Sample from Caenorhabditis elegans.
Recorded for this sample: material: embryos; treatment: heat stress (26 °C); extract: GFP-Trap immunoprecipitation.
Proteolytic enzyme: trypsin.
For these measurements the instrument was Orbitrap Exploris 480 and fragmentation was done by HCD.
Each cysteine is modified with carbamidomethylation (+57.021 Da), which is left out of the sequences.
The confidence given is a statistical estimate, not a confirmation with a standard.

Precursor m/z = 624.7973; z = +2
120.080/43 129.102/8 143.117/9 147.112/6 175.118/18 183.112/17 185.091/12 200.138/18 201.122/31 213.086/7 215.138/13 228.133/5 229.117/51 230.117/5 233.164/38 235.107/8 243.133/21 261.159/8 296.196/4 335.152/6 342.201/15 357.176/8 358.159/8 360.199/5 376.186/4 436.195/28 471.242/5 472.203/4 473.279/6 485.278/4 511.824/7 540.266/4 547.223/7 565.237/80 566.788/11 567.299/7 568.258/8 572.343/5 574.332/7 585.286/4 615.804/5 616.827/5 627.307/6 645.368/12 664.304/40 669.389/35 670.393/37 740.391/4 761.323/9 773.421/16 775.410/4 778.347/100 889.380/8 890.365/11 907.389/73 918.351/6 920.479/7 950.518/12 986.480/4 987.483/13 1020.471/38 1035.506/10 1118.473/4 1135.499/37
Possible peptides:
1) LDLENVETCR	near certain
PTMs: only the fixed ones; Error: -1.2 ppm; Cleavages seen: 9 of 9
Fragment assignments:
ion	m/z
y(1)	175.118
a(2)	201.122
LE-CO internal	215.138
b(2)	229.117
LE internal	243.133
y(2)	335.152
b(3)	342.201
LEN internal	357.176
DLE internal	358.159
y(3)	436.195
b(4)	471.242
DLEN internal	472.203
y(4)-H2O	547.223
y(4)	565.237
y(9)^2+	568.258
b(5)	585.286
y(5)	664.304
y(6)-NH3	761.323
y(6)	778.347
y(7)-H2O	889.380
y(7)-NH3	890.365
y(7)	907.389
y(8)	1020.471
y(9)-NH3	1118.473
y(9)	1135.499